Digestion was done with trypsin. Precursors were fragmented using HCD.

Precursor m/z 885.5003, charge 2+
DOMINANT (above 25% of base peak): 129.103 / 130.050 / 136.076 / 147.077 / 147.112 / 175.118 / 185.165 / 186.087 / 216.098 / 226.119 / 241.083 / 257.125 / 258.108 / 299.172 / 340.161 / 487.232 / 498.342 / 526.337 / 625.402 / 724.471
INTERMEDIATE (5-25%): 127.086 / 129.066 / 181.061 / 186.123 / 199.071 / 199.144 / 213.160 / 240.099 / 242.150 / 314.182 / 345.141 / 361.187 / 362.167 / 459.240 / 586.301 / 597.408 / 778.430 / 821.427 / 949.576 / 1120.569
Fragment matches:
y1-H2O: 129.066
y1-NH3: 130.050
y1: 147.077
b2: 186.123
y2-H2O: 257.125
y2-NH3: 258.108
internal GQL: 299.172
b3: 314.182
internal PQN: 340.161
y3-NH3: 345.141
internal NFV: 361.187
y3: 362.167
internal PQNF: 487.232
a5: 498.342
b5: 526.337
internal PQNFV: 586.301
a6: 597.408
b6: 625.402
b7: 724.471
b9: 949.576
First choice: KGQLVVVPQNFVVSQQ - very high, 99%
PTMs: none
Molecular formula: C80H132N22O23
Order not shown by the fragments: K1-G2, L4-V5, P8-Q9, N10-V13, S14-Q15